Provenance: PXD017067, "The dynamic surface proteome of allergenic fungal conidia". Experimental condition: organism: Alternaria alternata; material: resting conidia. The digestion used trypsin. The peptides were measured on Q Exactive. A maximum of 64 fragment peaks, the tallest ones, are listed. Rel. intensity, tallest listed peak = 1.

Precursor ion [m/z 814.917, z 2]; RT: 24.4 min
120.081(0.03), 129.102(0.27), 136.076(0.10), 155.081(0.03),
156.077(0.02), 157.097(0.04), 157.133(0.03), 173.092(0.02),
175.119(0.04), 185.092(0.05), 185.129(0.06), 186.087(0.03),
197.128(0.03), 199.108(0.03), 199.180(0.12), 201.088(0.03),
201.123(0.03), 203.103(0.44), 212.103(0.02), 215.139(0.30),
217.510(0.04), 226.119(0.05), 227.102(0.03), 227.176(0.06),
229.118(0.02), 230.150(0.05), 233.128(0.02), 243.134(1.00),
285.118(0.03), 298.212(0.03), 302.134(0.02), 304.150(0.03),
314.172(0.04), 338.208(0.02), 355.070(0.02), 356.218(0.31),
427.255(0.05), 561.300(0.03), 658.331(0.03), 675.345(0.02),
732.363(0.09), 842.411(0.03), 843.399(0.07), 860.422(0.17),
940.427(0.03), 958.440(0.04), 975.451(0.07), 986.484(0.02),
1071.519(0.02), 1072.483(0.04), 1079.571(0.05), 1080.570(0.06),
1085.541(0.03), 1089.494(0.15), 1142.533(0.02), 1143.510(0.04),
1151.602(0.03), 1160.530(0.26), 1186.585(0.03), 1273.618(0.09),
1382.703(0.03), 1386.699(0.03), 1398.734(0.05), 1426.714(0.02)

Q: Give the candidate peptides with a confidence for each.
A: IEIIANDQGNRTTPS (confidence 99%)

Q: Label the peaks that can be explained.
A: 243.134 is b2; 203.103 is y2; 356.218 is b3; 215.139 is a2; 1160.530 is y11; 860.422 is y8; 1089.494 is y10; 199.180 is int II-CO; 732.363 is y7; 1273.618 is y12; 975.451 is y9; 843.399 is y8-NH3; 185.129 is int IA; 227.176 is int II; 185.092 is y2-H2O; 427.255 is int EIIA; 1143.510 is y11-NH3; 842.411 is y8-H2O; 1386.699 is y13; 157.133 is int IA-CO; 561.300 is y5; 199.108 is int TP; 186.087 is int AN; 298.212 is int IIA; 304.150 is y3; 675.345 is y6; 338.208 is b3-H2O